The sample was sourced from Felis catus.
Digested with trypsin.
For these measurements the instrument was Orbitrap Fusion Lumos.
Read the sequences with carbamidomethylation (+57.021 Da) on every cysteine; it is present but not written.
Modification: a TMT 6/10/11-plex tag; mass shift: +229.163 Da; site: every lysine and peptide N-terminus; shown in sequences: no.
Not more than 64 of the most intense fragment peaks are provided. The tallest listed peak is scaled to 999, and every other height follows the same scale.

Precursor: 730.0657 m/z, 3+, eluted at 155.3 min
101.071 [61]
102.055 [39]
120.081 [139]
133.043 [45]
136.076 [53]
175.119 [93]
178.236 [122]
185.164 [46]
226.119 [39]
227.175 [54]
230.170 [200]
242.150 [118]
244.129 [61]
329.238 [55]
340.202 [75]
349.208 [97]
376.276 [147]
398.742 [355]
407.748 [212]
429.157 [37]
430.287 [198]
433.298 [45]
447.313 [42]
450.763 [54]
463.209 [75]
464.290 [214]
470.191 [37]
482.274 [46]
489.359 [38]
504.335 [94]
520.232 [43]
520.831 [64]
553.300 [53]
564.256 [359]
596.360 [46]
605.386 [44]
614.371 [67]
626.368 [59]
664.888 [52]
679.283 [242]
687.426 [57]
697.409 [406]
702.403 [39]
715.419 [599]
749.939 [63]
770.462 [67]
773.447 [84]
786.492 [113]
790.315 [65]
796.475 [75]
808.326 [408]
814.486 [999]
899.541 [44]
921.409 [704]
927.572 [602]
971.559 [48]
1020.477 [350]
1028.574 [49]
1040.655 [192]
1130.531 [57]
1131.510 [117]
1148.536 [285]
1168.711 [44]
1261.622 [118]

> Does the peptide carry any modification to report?
No, nothing to report.

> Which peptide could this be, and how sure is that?
VTPSTVLLQVLEDTCQR, 99%

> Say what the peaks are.
814.486 -> b6 | 921.409 -> y7 | 927.572 -> b7 | 715.419 -> b5 | 808.326 -> y6 | 697.409 -> b5-H2O | 564.256 -> y4 | 1020.477 -> y8 | 1148.536 -> y9 | 679.283 -> y5 | 230.170 -> whole tag | 430.287 -> b2 | 1040.655 -> b8 | 1261.622 -> y10 | 242.150 -> LQ internal | 1131.510 -> y9-NH3 | 786.492 -> a6 | 175.119 -> y1 | 463.209 -> y3 | 796.475 -> b6-H2O | 614.371 -> b4 | 790.315 -> y6-H2O | 101.071 -> imm. Q | 1130.531 -> y9-H2O | 687.426 -> a5 | 329.238 -> b1 | 227.175 -> LL internal | 596.360 -> b4-H2O | 133.043 -> imm. C(cam) | 1168.711 -> b9 | 102.055 -> imm. E